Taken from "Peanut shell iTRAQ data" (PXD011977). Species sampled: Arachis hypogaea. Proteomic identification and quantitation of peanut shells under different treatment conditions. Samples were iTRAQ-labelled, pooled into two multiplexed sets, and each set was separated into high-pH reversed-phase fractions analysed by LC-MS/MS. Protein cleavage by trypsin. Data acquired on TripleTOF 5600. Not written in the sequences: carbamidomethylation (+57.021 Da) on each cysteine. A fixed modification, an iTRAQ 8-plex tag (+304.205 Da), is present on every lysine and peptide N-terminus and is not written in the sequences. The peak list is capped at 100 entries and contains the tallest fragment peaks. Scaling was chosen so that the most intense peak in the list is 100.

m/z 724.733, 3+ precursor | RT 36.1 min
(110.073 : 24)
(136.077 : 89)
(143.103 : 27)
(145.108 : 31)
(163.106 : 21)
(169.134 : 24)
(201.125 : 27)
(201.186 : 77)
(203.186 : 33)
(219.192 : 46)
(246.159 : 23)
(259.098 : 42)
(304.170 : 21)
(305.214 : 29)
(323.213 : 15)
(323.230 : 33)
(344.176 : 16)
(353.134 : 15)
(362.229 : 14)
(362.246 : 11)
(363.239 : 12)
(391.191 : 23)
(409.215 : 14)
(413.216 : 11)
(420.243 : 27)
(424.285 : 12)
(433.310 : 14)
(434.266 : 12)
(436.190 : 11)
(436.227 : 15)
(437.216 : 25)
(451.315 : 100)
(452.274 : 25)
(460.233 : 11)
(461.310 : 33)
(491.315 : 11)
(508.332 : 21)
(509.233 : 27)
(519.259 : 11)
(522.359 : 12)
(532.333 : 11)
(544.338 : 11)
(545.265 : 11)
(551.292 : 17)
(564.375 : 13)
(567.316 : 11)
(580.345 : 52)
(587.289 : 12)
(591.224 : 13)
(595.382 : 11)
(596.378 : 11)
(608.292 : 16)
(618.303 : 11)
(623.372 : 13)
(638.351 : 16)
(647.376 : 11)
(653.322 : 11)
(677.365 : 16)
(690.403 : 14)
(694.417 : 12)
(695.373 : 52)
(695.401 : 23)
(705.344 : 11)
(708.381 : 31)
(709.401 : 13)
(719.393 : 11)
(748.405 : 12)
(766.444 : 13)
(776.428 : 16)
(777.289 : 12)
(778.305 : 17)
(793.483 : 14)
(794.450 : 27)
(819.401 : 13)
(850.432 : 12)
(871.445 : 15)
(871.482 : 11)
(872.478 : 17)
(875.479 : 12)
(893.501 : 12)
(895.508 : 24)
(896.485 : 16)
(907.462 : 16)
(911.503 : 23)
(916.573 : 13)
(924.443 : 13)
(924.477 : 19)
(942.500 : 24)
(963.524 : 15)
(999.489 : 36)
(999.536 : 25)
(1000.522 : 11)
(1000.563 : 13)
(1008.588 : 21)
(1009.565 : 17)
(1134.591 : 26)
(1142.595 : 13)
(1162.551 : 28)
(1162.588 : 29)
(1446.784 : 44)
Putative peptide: DFATANLIGATGLN(+0.98)GK
Match probability: 55%
Ion assignments: 451.32 (y1) | 305.21 (whole tag) | 420.24 (b1) | 794.45 (y14-H2O²⁺) | 246.16 (y2-NH3²⁺) | 508.33 (y2) | 924.48 (b6) | 907.46 (b6-NH3) | 638.35 (b3) | 896.49 (a6) | 793.48 (y5) | 433.31 (y1-H2O) | 623.37 (y3) | 491.32 (y2-NH3) | 567.32 (b2)